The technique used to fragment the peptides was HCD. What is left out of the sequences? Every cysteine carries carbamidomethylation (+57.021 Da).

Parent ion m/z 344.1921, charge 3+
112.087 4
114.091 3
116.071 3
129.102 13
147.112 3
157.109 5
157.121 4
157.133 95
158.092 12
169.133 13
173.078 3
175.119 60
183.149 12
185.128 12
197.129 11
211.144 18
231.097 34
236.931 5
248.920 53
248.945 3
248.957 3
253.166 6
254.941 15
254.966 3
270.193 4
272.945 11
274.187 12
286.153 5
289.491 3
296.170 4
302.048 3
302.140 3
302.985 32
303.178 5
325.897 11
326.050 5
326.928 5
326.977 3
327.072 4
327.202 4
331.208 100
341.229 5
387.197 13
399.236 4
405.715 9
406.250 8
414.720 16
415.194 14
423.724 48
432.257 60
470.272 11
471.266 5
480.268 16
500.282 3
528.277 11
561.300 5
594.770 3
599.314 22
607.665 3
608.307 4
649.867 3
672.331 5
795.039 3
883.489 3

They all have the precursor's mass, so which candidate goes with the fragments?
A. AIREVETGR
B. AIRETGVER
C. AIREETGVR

The answer is C, AIREETGVR. Matching the b and y ions to the spectrum gives 7 for A, 7 for B and 11 for C.

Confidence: 0.99
Ions assigned: 331.208: y3 | 157.133: a2 | 175.119: y1 | 432.257: y4 | 423.724: y7(2+) | 231.097: internal ET | 599.314: b5 | 414.720: y7-H2O(2+) | 480.268: y8(2+) | 415.194: internal REE | 274.187: y2 | 158.092: y1-NH3 | 185.128: b2 | 470.272: b4 | 528.277: internal IREE | 157.109: y1-H2O | 341.229: b3 | 471.266: y8-H2O(2+) | 561.300: y5 | 286.153: internal RE | 672.331: y6-H2O | 270.193: internal IR | 112.087: R-NH3 immonium | 399.236: internal IRE